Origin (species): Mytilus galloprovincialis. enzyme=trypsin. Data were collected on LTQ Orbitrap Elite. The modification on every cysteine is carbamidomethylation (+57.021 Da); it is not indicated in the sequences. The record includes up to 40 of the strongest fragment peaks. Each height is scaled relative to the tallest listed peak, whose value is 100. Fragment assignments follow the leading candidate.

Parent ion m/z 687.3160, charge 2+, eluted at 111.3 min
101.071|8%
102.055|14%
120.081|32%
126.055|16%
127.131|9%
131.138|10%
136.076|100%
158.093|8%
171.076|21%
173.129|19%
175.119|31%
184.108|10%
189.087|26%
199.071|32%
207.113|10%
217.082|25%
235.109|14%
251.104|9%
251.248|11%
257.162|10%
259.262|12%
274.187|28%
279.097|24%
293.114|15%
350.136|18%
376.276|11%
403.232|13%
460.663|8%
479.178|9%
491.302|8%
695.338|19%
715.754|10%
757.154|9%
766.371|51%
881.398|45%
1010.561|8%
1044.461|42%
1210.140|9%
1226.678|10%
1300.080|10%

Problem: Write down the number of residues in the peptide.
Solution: A total of 11 residues.

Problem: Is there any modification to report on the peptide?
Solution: Nope.

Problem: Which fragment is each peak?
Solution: 175.119 y1 | 274.187 y2 | 403.232 y3 | 695.338 y5 | 766.371 y6 | 881.398 y7 | 1044.461 y8 | 217.082 b2 | 158.093 y1-NH3 | 257.162 y2-NH3 | 199.071 b2-H2O | 102.055 a1 | 189.087 a2 | 207.113 int(AY-CO) | 235.109 int(AY) | 251.104 int(YD-CO) | 279.097 int(YD) | 293.114 int(YE) | 350.136 int(YDA) | 479.178 int(DAYE) | 136.076 immonium Y

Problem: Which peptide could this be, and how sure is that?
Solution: ESIYDAYEEVR 0.99

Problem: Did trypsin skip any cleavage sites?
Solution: Zero.